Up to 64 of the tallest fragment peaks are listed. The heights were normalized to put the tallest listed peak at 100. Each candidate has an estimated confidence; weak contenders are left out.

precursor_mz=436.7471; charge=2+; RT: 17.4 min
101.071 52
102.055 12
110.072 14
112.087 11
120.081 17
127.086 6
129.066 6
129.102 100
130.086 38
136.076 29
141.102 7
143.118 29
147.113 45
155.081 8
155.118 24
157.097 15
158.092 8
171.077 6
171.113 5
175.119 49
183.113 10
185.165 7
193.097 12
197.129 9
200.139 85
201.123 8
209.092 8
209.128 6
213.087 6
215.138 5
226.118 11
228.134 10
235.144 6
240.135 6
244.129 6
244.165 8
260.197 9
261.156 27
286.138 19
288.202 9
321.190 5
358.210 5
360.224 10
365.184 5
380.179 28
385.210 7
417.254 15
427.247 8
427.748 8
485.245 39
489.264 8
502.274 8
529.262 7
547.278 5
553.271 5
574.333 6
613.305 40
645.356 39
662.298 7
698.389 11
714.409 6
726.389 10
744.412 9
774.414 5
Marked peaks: 129.102 = y1-H2O, 200.139 = a2, 101.071 = a1, 147.113 = y1, 645.356 = y6, 130.086 = y1-NH3, 261.156 = y2, 286.138 = internal GVE, 102.055 = E immonium, 360.224 = y3, 228.134 = b2, 489.264 = y4, 385.210 = internal VGVE, 129.066 = b1, 244.129 = y2-NH3
Shortlist:
* (+57.02)-AVGVEVNK [moderate, 70%]

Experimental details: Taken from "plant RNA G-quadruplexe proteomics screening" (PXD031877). Organism of origin: Arabidopsis thaliana. Sample conditions: material: 7-day-old seedling lysate. Proteolysis was carried out with trypsin. Acquired on Q Exactive HF-X.